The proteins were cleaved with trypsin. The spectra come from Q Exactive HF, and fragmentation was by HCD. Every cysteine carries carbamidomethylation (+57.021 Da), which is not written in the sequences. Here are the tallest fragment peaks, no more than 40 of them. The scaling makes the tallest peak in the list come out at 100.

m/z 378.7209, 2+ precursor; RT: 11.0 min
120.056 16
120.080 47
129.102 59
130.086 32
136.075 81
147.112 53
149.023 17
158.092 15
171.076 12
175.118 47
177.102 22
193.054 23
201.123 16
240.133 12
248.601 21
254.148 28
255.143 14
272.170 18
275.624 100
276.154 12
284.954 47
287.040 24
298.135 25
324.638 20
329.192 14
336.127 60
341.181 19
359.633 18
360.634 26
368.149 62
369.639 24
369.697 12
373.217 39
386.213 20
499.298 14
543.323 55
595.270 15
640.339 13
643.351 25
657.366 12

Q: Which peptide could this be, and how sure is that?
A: LSGLGGPR (prob. 99%)

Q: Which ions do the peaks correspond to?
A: y1-NH3 (158.092) | y1 (175.118) | b2 (201.123) | b3-H2O (240.133) | y2-NH3 (255.143) | y2 (272.170) | y3 (329.192) | y4 (386.213) | y5 (499.298) | y7 (643.351)

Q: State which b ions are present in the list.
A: b2.

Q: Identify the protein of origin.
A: LIM domain-containing protein ajuba (Ajuba, Q91XC0), residues 48 to 55.

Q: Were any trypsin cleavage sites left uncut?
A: It has none.